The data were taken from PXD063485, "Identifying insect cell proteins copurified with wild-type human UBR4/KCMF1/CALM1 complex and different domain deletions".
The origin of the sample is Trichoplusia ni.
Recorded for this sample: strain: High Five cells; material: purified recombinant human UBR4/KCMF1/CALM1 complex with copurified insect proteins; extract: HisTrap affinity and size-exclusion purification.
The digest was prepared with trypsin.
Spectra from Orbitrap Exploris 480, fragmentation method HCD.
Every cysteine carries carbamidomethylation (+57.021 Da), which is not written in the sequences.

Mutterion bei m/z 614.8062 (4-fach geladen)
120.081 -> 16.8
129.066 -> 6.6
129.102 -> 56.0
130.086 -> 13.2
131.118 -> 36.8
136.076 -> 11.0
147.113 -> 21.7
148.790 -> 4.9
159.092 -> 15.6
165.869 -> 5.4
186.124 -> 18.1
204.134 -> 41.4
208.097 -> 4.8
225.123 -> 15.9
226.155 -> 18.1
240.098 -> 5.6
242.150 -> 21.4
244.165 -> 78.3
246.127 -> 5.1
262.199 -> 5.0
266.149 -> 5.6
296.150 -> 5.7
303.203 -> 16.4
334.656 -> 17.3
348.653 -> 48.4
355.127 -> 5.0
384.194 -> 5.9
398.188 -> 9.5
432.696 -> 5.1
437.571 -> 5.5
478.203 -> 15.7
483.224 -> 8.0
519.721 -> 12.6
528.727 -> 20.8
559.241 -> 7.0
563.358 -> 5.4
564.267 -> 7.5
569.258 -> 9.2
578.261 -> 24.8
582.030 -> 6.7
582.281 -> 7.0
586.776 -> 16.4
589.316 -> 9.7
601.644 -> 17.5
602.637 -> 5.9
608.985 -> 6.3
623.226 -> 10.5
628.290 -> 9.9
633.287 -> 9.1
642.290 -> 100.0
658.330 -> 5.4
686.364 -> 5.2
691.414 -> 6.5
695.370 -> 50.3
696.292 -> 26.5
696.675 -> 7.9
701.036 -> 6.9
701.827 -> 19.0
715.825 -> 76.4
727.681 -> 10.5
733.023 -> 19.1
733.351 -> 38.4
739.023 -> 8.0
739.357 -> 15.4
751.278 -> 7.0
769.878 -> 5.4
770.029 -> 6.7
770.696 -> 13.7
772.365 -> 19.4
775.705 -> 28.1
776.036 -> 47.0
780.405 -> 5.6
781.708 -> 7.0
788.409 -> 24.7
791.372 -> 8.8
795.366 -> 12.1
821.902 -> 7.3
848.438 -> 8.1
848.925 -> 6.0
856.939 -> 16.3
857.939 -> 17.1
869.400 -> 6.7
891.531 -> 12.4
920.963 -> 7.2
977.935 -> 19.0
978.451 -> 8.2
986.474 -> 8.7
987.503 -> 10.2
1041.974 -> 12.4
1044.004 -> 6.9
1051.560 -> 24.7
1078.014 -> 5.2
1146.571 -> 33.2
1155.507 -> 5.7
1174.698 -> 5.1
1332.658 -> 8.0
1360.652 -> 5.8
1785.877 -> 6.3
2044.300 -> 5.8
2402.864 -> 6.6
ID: IQQDMQHWPFRVVSDCGKPK
Certainty: very high
Precursor error: +2.8 ppm
Matched intensity: 27%
Residues whose order the peaks leave open: D4-M5, P9-V13, S14-D15, C16-K18
Marked peaks:
120.081  immonium F
129.102  y1-H2O
130.086  y1-NH3
147.113  y1
159.092  immonium W
225.123  b2-NH3
226.155  y2-H2O
242.150  b2
244.165  y2
589.316  y5
686.364  y12-H2O²⁺
695.370  y12²⁺
739.023  y18³⁺
739.357  y18³⁺ isotope
770.696  b19³⁺
781.708  y19³⁺
788.409  y13²⁺
791.372  y7
856.939  y14²⁺
920.963  y15²⁺
1044.004  y17²⁺